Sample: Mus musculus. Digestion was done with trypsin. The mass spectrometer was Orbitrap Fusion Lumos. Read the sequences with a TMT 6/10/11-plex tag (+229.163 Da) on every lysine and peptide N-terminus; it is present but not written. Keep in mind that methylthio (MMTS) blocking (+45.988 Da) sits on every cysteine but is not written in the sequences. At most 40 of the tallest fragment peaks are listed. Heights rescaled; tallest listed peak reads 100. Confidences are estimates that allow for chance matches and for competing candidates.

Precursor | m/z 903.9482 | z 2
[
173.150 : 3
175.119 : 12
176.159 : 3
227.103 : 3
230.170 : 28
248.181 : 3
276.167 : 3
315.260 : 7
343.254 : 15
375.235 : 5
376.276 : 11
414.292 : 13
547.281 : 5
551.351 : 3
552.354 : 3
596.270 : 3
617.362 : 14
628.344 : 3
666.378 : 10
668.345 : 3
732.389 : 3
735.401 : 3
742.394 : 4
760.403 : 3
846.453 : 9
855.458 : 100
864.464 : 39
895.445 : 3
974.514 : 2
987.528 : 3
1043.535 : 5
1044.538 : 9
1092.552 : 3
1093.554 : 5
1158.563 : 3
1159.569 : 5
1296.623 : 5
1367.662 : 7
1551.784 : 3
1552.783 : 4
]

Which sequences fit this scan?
{"LAHDS[+79.9663]LEDLEVTR": "99%"}

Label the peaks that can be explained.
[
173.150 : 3 ?
175.119 : 12 y1
176.159 : 3 ?
227.103 : 3 ?
230.170 : 28 cleaved tag
248.181 : 3 ?
276.167 : 3 y2
315.260 : 7 a1
343.254 : 15 b1
375.235 : 5 y3
376.276 : 11 ?
414.292 : 13 b2
547.281 : 5 ?
551.351 : 3 b3
552.354 : 3 ?
596.270 : 3 ?
617.362 : 14 y5
628.344 : 3 ?
666.378 : 10 b4
668.345 : 3 ?
732.389 : 3 y6
735.401 : 3 b5-H3PO4
742.394 : 4 ?
760.403 : 3 ?
846.453 : 9 ?
855.458 : 100 ?
864.464 : 39 ?
895.445 : 3 ?
974.514 : 2 y8
987.528 : 3 ?
1043.535 : 5 y9-H3PO4
1044.538 : 9 ?
1092.552 : 3 b8-H3PO4
1093.554 : 5 ?
1158.563 : 3 y10-H3PO4
1159.569 : 5 ?
1296.623 : 5 ?
1367.662 : 7 ?
1551.784 : 3 ?
1552.783 : 4 ?
]

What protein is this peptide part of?
Polyamine-transporting ATPase 13A3 (Atp13a3, Q5XF89), residues 809 to 821.

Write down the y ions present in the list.
y1, y2, y3, y5, y6 and y8.

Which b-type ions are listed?
b1, b2, b3 and b4.